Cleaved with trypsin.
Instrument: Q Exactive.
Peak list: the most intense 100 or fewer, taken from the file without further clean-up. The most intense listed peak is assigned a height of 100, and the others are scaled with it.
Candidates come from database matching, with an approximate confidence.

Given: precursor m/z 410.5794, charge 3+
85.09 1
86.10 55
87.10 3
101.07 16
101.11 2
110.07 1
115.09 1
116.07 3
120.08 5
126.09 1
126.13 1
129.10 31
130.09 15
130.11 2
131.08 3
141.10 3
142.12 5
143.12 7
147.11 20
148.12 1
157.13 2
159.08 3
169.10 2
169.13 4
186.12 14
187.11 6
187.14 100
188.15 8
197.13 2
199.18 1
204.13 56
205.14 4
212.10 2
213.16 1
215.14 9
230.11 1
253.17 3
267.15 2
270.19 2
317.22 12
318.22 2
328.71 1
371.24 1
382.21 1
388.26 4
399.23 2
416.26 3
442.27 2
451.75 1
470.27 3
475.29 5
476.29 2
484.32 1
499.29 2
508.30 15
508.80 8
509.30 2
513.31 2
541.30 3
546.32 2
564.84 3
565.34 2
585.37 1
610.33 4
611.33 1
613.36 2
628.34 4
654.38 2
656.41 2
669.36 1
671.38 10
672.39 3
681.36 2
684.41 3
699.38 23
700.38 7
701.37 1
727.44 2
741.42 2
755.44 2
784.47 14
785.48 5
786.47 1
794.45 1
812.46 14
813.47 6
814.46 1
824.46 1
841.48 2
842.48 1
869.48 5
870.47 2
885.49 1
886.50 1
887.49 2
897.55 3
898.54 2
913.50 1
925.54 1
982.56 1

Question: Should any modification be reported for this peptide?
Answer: The answer is no.

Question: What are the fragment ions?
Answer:
mz,ion
86.10,immonium L/I
87.10,immonium L/I 13C
101.11,immonium K
129.10,y(1)-H2O
130.09,y(1)-NH3
130.11,y(1)-H2O 13C
131.08,internal AS-CO
147.11,y(1)
148.12,y(1) 13C
159.08,internal AS
186.12,y(2)-H2O
187.11,y(2)-NH3
187.14,a(2)
188.15,a(2) 13C
197.13,b(2)-H2O
204.13,y(2)
205.14,y(2) 13C
212.10,internal AAS-H2O
215.14,b(2)
230.11,internal AAS
270.19,internal LR
317.22,y(3)
318.22,y(3) 13C
388.26,y(4)
399.23,internal LRE
451.75,y(9)++
470.27,internal LREA
475.29,y(5)
476.29,y(5) 13C
484.32,b(4)
499.29,y(10)-H2O++
508.30,y(10)++
508.80,y(10)++ 13C
509.30,y(10)++ 13C2
546.32,y(6)
564.84,y(11)++
565.34,y(11)++ 13C
585.37,a(5)
613.36,b(5)
656.41,a(6)
684.41,b(6)
727.44,a(7)
755.44,b(7)
824.46,b(8)-H2O
885.49,y(9)-NH3
886.50,y(9)-NH3 13C
913.50,b(9)

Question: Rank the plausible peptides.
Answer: TLLREAASAIGK (0.99)

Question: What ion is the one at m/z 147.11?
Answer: m/z 147.11 is due to y(1), that is, the last residue (K), charge 1+.